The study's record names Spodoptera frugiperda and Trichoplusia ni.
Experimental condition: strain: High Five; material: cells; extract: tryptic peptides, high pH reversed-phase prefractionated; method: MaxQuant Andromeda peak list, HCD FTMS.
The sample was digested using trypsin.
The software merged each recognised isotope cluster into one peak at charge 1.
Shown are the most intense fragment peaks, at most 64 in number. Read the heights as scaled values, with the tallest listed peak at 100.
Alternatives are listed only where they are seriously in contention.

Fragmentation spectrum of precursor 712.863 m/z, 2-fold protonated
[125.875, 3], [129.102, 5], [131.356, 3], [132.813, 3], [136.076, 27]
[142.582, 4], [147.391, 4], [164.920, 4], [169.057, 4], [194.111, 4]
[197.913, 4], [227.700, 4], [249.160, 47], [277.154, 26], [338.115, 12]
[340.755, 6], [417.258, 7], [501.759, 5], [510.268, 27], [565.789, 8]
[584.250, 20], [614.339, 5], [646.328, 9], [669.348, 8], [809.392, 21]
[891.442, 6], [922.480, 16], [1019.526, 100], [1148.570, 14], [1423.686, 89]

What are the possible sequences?
YLEPLYNDNRK
P(correct): 0.99
Could also be: -

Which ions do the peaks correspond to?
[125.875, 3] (?), [129.102, 5] (y1-H2O), [131.356, 3] (?), [132.813, 3] (?), [136.076, 27] (imm. Y)
[142.582, 4] (?), [147.391, 4] (?), [164.920, 4] (?), [169.057, 4] (?), [194.111, 4] (?)
[197.913, 4] (?), [227.700, 4] (?), [249.160, 47] (a2), [277.154, 26] (b2), [338.115, 12] (?)
[340.755, 6] (?), [417.258, 7] (y3), [501.759, 5] (y8-NH3^2), [510.268, 27] (y8^2), [565.789, 8] (y9-H2O^2)
[584.250, 20] (?), [614.339, 5] (?), [646.328, 9] (y5), [669.348, 8] (?), [809.392, 21] (y6)
[891.442, 6] (?), [922.480, 16] (y7), [1019.526, 100] (y8), [1148.570, 14] (y9), [1423.686, 89] (?)

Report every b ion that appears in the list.
b2.